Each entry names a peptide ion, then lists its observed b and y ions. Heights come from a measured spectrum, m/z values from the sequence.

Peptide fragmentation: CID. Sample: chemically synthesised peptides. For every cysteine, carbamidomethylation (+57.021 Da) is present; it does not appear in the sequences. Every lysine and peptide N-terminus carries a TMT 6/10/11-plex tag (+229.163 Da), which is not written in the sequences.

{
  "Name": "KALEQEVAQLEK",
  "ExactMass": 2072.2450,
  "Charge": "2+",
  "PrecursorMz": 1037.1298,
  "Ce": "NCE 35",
  "peaks": {"376.28": [56, "y1"],"458.79": [2, "y6++"],"505.32": [43, "y2"],"579.35": [29, "b6++"],"587.43": [81, "b1"],"618.40": [55, "y3"],"628.88": [22, "b7++"],"651.86": [1, "y9++"],"658.47": [44, "b2"],"664.40": [20, "b8++"],"728.43": [64, "b9++"],"743.92": [17, "y11++"],"746.46": [41, "y4"],"771.55": [46, "b3"],"784.97": [13, "b10++"],"817.50": [91, "y5"],"849.50": [26, "b11++"],"900.59": [98, "b4"],"916.57": [59, "y6"],"1045.61": [15, "y7"],"1157.69": [100, "b6"],"1173.67": [56, "y8"],"1256.76": [78, "b7"],"1302.71": [38, "y9"],"1327.80": [65, "b8"],"1415.79": [37, "y10"],"1455.86": [61, "b9"],"1486.83": [68, "y11"],"1568.94": [35, "b10"],"1697.98": [63, "b11"]}
}

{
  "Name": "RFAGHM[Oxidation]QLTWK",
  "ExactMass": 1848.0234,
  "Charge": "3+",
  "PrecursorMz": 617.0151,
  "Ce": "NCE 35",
  "peaks": {"188.64": [1, "y1++"],"193.64": [1, "b1++"],"267.17": [1, "b2++"],"302.69": [2, "b3++"],"331.20": [5, "b4++"],"376.28": [37, "y1"],"386.27": [32, "b1"],"388.75": [2, "y4++"],"399.73": [12, "b5++"],"452.78": [4, "y5++"],"473.25": [20, "b6++"],"526.29": [8, "y6++"],"533.34": [7, "b2"],"537.28": [51, "b7++"],"562.36": [94, "y2"],"593.82": [60, "b8++"],"594.82": [100, "y7++"],"604.38": [35, "b3"],"623.33": [4, "y8++"],"644.35": [24, "b9++"],"658.85": [9, "y9++"],"661.40": [6, "b4"],"663.40": [60, "y3"],"732.39": [8, "y10++"],"737.38": [14, "b10++"],"776.49": [22, "y4"],"798.46": [15, "b5"],"904.55": [14, "y5"],"945.49": [5, "b6"],"1051.58": [1, "y6"]}
}

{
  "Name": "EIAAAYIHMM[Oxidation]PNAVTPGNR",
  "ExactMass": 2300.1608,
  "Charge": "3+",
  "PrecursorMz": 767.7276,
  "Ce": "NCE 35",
  "peaks": {"346.18": [1, "y3"],"359.21": [5, "b1"],"443.24": [18, "y4"],"463.25": [3, "y9++"],"472.30": [3, "b2"],"536.76": [3, "y10++"],"543.33": [4, "b3"],"544.28": [17, "y5"],"549.81": [77, "b8++"],"602.28": [1, "y11++"],"614.37": [10, "b4"],"615.33": [42, "b9++"],"643.35": [9, "y6"],"670.81": [25, "y12++"],"685.41": [25, "b5"],"688.85": [80, "b10++"],"714.39": [9, "y7"],"727.36": [6, "y13++"],"737.38": [5, "b11++"],"794.40": [8, "b12++"],"808.89": [2, "y14++"],"828.43": [5, "y8"],"829.92": [9, "b13++"],"844.41": [2, "y15++"],"848.47": [54, "b6"],"879.92": [17, "y16++"],"915.44": [11, "y17++"],"925.48": [100, "y9"],"929.97": [8, "b15++"],"961.56": [62, "b7"],"971.98": [5, "y18++"],"978.50": [2, "b16++"],"1007.01": [1, "b17++"],"1064.03": [3, "b18++"],"1072.52": [32, "y10"],"1098.61": [6, "b8"],"1203.56": [15, "y11"],"1229.66": [2, "b9"],"1340.62": [3, "y12"],"1376.69": [10, "b10"]}
}

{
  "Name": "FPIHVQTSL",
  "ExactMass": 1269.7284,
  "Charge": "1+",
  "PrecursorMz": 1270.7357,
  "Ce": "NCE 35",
  "peaks": {"377.24": [9, "b1"],"448.24": [3, "y4"],"474.29": [7, "b2"],"547.31": [1, "y5"],"587.38": [34, "b3"],"684.37": [21, "y6"],"724.43": [98, "b4"],"797.45": [2, "y7"],"823.50": [100, "b5"],"894.50": [92, "y8"],"951.56": [66, "b6"],"1052.61": [28, "b7"],"1139.64": [26, "b8"]}
}

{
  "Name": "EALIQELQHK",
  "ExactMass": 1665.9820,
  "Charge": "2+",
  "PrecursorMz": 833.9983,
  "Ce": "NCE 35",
  "peaks": {"359.21": [51, "b1"],"376.28": [100, "y1"],"430.25": [55, "b2"],"442.26": [1, "y5++"],"506.29": [4, "y6++"],"513.33": [83, "y2"],"543.33": [87, "b3"],"562.83": [4, "y7++"],"619.38": [8, "y8++"],"641.39": [26, "y3"],"646.36": [19, "b9++"],"654.90": [35, "y9++"],"656.42": [89, "b4"],"754.48": [85, "y4"],"784.48": [50, "b5"],"883.52": [43, "y5"],"913.52": [67, "b6"],"1011.58": [90, "y6"],"1026.60": [76, "b7"],"1124.66": [82, "y7"],"1154.66": [83, "b8"],"1237.75": [27, "y8"],"1291.72": [67, "b9"],"1308.78": [60, "y9"]}
}

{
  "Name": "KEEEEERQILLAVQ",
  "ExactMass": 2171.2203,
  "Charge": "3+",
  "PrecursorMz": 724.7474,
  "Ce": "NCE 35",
  "peaks": {"246.14": [2, "y2"],"358.74": [1, "b2++"],"423.26": [1, "b3++"],"487.78": [2, "b4++"],"552.30": [4, "b5++"],"616.82": [2, "b6++"],"694.87": [1, "b7++"],"758.90": [3, "b8++"],"815.45": [9, "b9++"],"871.99": [23, "b10++"],"928.53": [45, "b11++"],"964.05": [100, "b12++"],"1013.58": [58, "b13++"]}
}

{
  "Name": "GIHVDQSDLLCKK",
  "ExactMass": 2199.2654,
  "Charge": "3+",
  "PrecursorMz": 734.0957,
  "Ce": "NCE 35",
  "peaks": {"287.19": [7, "b1"],"367.27": [3, "y2++"],"376.28": [14, "y1"],"400.28": [11, "b2"],"440.25": [3, "b6++"],"447.29": [9, "y3++"],"483.76": [2, "b7++"],"503.83": [7, "y4++"],"537.33": [16, "b3"],"541.28": [18, "b8++"],"560.37": [100, "y5++"],"597.82": [11, "b9++"],"617.88": [4, "y6++"],"636.40": [12, "b4"],"654.36": [4, "b10++"],"661.40": [8, "y7++"],"725.43": [23, "y8++"],"751.43": [39, "b5"],"782.94": [24, "y9++"],"832.48": [19, "y10++"],"879.49": [4, "b6"],"893.56": [18, "y3"],"901.01": [36, "y11++"],"913.01": [12, "b12++"],"957.55": [5, "y12++"],"966.52": [2, "b7"],"1006.65": [8, "y4"],"1081.55": [31, "b8"],"1119.73": [5, "y5"],"1194.63": [2, "b9"],"1234.76": [2, "y6"],"1307.72": [3, "b10"],"1321.79": [2, "y7"],"1449.85": [1, "y8"],"1564.88": [2, "y9"]}
}

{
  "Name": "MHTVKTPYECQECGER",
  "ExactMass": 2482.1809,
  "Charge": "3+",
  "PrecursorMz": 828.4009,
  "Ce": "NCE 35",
  "peaks": {"361.21": [31, "b1"],"469.68": [2, "y7++"],"498.27": [19, "b2"],"521.21": [38, "y4"],"528.33": [81, "b5++"],"578.85": [62, "b6++"],"599.32": [19, "b3"],"615.73": [6, "y9++"],"627.38": [10, "b7++"],"650.26": [10, "y5"],"664.26": [31, "y10++"],"698.39": [23, "b4"],"708.91": [44, "b8++"],"714.78": [10, "y11++"],"773.43": [75, "b9++"],"778.31": [21, "y6"],"853.44": [12, "b10++"],"893.41": [46, "y12++"],"917.47": [29, "b11++"],"938.35": [40, "y7"],"942.94": [46, "y13++"],"981.99": [73, "b12++"],"993.47": [60, "y14++"],"1055.64": [10, "b5"],"1062.00": [100, "y15++"],"1067.39": [21, "y8"],"1090.52": [12, "b14++"],"1155.04": [46, "b15++"],"1156.69": [69, "b6"],"1230.45": [10, "y9"],"1327.50": [50, "y10"],"1428.55": [17, "y11"]}
}